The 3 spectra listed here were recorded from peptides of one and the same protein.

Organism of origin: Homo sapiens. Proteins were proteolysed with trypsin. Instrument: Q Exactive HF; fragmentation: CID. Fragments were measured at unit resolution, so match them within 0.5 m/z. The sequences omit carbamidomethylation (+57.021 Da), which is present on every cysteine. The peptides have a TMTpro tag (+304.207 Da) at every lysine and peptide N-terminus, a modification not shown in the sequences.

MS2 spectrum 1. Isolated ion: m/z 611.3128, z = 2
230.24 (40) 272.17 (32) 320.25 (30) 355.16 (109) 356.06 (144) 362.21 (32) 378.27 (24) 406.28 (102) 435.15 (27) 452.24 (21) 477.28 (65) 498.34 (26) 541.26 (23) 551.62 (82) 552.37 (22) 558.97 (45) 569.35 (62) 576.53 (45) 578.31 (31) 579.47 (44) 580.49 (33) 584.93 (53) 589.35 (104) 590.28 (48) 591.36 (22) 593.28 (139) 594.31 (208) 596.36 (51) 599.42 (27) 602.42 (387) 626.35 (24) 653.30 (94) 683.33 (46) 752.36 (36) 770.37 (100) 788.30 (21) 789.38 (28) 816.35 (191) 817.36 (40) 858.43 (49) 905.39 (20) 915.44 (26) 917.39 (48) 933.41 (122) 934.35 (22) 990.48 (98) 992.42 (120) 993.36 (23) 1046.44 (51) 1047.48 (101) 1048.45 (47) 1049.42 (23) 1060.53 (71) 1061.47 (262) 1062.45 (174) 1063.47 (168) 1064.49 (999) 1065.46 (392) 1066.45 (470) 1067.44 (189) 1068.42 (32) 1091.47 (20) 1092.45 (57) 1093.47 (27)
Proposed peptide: TYGGSYGGR (99%)
Ions assigned:
272.17	y3-NH3+
378.27	a1+
406.28	b1+
435.15	y4-NH3+
452.24	y4+
541.26	a2+
569.35	b2+
578.31	y6-H2O+
596.36	y6+
602.42	precursor-H2O++
626.35	b3+
653.30	y7+
683.33	b4+
752.36	b5-H2O+
770.37	b5+
816.35	y8+
817.36	y8+ isotope
915.44	b6-H2O+
933.41	b6+
934.35	b6+ isotope
990.48	b7+
1047.48	b8+
1048.45	b8+ isotope

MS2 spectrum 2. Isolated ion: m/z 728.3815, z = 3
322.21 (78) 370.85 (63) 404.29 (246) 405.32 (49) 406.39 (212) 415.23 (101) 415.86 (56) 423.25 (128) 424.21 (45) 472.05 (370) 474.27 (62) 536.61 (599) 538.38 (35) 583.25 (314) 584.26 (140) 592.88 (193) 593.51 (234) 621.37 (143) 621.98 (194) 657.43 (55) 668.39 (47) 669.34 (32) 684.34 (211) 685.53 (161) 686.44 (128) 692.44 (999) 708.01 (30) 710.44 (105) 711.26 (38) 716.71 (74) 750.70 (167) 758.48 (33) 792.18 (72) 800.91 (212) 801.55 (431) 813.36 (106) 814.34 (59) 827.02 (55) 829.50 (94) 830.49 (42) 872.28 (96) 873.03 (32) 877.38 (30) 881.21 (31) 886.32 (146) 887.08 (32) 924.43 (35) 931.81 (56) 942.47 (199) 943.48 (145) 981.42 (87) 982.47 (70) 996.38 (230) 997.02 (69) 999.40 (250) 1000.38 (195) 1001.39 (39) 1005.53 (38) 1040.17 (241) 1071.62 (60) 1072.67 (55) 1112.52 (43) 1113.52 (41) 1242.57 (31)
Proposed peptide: VPGVTAIELGEETCTFR (99%)
Ions assigned:
322.21	y2+
404.29	b1+
415.23	b6++
423.25	y3+
424.21	y3+ isotope
472.05	b7++ or y7++
536.61	b8++
583.25	y4+
584.26	y4+ isotope
592.88	b9++
621.37	y10++ or b10++
657.43	b4+
684.34	y5+
750.70	b12++
758.48	b5+
800.91	b13++
813.36	y6+
814.34	y6+ isotope
829.50	b6+
830.49	b6+ isotope
924.43	y7-H2O+
942.47	y7+
943.48	y7+ isotope
981.42	y8-H2O+
982.47	y8-H2O+ isotope
999.40	y8+
1000.38	y8+ isotope
1071.62	b8+
1112.52	y9+

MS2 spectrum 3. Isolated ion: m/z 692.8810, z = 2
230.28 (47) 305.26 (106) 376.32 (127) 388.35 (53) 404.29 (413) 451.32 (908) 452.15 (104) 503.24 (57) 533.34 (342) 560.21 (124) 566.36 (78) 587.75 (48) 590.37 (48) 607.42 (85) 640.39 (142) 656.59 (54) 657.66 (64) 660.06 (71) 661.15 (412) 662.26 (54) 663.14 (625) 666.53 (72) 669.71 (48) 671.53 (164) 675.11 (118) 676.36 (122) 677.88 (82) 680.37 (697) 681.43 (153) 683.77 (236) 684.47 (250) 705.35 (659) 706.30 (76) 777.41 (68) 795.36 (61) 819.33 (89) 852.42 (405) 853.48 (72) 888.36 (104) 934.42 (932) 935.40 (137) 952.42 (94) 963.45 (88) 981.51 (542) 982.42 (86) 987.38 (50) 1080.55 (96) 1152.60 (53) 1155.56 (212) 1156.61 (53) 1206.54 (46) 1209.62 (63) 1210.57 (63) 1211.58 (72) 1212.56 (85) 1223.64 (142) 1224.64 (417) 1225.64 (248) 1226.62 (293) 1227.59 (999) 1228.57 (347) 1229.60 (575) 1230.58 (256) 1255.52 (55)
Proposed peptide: VEGDNDK (99%)
Ions assigned:
376.32	a1+
404.29	b1+
451.32	y1+
452.15	y1+ isotope
533.34	b2+
566.36	y2+
590.37	b3+
680.37	y3+
681.43	y3+ isotope
683.77	precursor-H2O++
705.35	b4+
706.30	b4+ isotope
777.41	y4-H2O+
795.36	y4+
819.33	b5+
852.42	y5+
853.48	y5+ isotope
934.42	b6+
935.40	b6+ isotope
963.45	y6-H2O+
981.51	y6+
982.42	y6+ isotope

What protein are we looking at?
RNA-binding protein FXR2 (FXR2, P51116).

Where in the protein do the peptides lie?
VPGVTAIELGEETCTFR (257-273), VEGDNDK (328-334), TYGGSYGGR (424-432).

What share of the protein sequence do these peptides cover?
5%, that is 33 of 673 residues.